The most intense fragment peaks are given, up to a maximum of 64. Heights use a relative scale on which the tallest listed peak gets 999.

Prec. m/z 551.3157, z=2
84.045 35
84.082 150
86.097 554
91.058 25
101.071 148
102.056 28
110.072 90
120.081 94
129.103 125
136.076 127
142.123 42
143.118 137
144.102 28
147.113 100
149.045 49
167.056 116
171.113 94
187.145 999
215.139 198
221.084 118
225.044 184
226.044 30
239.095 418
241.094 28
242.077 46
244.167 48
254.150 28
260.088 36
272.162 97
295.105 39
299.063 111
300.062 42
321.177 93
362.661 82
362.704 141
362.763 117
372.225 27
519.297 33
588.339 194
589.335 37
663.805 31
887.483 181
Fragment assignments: y1 at 147.113; y3 at 321.177; y6 at 588.339; y9 at 887.483; b2 at 215.139; b3 at 272.162; y1-H2O at 129.103; b3-H2O at 254.150; a2 at 187.145; a3 at 244.167; int(IG-CO) at 143.118; int(IG) at 171.113; immonium E-H2O at 84.045; immonium K-NH3 at 84.082; immonium L/I at 86.097; immonium E at 102.056
Candidate sequences:
#1 TIGLEPAVSSK | very high
Modified residues: none
Elemental formula: C48H84N12O17
Calculated monoisotopic mass: 1100.6077 Da
Intensity explained: 58%
Bonds covered: 5 of 10

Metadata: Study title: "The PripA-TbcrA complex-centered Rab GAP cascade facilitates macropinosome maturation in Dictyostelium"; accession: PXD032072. Organism: Dictyostelium discoideum. The study identifies the PripA-TbcrA complex acting as a Rab GAP cascade during macropinosome maturation in Dictyostelium. Proteins bound to PripA-GFP were pulled down with anti-GFP beads, separated by SDS-PAGE, and each lane was cut into three slices for LC-MS/MS. Enzymatic digestion was performed using trypsin. Instrument = Q Exactive; fragmentation = HCD.